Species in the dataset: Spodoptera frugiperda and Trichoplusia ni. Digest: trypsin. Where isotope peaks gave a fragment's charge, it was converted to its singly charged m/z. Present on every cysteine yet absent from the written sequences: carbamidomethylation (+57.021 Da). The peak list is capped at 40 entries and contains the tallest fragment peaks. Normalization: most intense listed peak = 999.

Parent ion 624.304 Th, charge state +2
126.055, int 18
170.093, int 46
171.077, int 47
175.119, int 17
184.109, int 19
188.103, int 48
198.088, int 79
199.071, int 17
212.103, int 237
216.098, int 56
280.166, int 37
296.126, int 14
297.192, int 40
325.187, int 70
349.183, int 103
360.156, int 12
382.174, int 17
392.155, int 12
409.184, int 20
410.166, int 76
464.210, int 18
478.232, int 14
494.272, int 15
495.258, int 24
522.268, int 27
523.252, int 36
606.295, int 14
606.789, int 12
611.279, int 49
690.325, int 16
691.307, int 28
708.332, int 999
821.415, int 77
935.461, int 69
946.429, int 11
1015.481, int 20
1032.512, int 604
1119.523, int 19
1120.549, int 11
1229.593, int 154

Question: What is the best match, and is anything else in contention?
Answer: QSPNIPFDSSR 99%

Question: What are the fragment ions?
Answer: [(175.12, "y1"), (349.18, "y3"), (464.21, "y4"), (611.28, "y5"), (708.33, "y6"), (821.42, "y7"), (935.46, "y8"), (1032.51, "y9"), (216.10, "b2"), (690.33, "y6-H2O"), (691.31, "y6-NH3"), (1015.48, "y9-NH3"), (198.09, "b2-H2O"), (199.07, "b2-NH3"), (296.13, "b3-NH3"), (409.18, "b4-H2O"), (410.17, "b4-NH3"), (522.27, "b5-H2O"), (523.25, "b5-NH3"), (188.10, "a2"), (184.11, "internal PN-CO"), (212.10, "internal PN"), (325.19, "internal PNI"), (360.16, "internal PFD")]